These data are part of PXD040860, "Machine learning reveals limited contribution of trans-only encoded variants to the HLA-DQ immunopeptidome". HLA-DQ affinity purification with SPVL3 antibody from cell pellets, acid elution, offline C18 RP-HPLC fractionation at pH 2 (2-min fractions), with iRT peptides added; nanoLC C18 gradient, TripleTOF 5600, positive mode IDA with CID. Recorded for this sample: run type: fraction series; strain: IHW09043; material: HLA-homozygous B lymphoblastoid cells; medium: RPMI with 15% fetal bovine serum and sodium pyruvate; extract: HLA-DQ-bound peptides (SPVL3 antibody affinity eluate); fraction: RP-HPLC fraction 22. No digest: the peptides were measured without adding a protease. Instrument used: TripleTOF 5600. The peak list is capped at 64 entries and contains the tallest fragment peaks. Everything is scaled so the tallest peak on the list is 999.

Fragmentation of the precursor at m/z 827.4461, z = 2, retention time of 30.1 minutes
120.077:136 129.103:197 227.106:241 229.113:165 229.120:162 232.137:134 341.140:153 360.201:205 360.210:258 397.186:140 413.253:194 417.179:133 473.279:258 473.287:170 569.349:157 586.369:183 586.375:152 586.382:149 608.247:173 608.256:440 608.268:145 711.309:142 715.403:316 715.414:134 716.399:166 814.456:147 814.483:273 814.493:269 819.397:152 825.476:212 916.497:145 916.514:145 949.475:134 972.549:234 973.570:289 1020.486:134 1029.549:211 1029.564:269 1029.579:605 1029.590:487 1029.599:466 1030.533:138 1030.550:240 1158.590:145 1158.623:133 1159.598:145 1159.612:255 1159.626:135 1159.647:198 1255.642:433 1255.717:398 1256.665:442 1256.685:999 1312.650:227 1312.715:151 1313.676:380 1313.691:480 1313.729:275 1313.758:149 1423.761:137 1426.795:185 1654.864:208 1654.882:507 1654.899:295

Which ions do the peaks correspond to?
232.137 [y2 +GR] | 360.201 [y3 +Q] | 473.287 [y4 +I] | 586.369 [y5 +L] | 715.414 [y6 +E] | 814.483 [y7 +V] | 972.549 [y9 +GT] | 1029.564 [y10 +G] | 1158.623 [y11 +E] | 1312.715 [y13 +GP] | 229.120 [b2 +LD] | 569.349 [y5-NH3] | 1159.626 [y11 M+1]

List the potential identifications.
{"LDLGPEGGTVELIQGR": 0.99}

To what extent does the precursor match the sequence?
The error is +2.6 ppm relative to the theoretical m/z of 827.4440.